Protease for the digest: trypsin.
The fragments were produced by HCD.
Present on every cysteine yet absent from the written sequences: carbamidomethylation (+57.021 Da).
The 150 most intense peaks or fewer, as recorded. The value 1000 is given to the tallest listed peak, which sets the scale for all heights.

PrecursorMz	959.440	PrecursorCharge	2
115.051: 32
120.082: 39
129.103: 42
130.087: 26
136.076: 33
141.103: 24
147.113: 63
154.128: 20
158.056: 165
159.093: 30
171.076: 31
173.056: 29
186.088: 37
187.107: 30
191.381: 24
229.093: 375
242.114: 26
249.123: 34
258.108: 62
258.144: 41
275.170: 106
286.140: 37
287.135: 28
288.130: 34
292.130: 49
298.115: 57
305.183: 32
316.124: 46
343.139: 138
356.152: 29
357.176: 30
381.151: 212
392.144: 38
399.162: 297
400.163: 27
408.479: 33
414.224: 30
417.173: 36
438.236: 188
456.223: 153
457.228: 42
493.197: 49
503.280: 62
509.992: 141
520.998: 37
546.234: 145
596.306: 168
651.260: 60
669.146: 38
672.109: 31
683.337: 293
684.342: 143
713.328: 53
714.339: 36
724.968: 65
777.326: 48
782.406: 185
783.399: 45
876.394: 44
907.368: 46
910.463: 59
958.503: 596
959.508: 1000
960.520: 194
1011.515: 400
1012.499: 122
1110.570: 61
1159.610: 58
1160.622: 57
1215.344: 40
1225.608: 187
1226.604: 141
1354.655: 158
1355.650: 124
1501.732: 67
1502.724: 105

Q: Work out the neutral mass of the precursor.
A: From (m/z − 1.00728) × 2 we get 1916.865 Da.

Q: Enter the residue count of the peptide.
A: It has 17 residues.

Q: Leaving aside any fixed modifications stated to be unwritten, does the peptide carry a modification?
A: Yes, it has carbamylation on the N-terminus.

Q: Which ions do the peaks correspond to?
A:
120.082 → imm(F)
129.103 → y1-18
130.087 → y1-17
136.076 → imm(Y)
147.113 → y1
158.056 → b1
187.107 → internal VS
229.093 → b2
249.123 → internal TF
258.144 → y2-17
275.170 → y2
288.130 → a3
292.130 → internal YQ
298.115 → b3-18
316.124 → b3
392.144 → internal FED
399.162 → b4-18
400.163 → b4-18 13C
417.173 → b4
438.236 → y3
493.197 → internal TFED
546.234 → b5-18
596.306 → y5
683.337 → y6
684.342 → y6 13C
782.406 → y7
910.463 → y8
1011.515 → y9
1225.608 → y11
1226.604 → y11 13C
1354.655 → y12
1355.650 → y12 13C
1501.732 → y13
1502.724 → y13 13C

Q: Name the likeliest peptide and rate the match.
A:
  [+43.0058]-NASTFEDVTQVSSAYQK | fairly confident, 90%

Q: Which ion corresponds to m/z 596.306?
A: At m/z 596.306: y5, corresponding to the last 5 residues (SAYQK), charge 1+.

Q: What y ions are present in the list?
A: y1, y2, y3, y5, y6, y7, y8, y9, y11, y12 and y13.

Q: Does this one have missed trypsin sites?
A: Count: 0.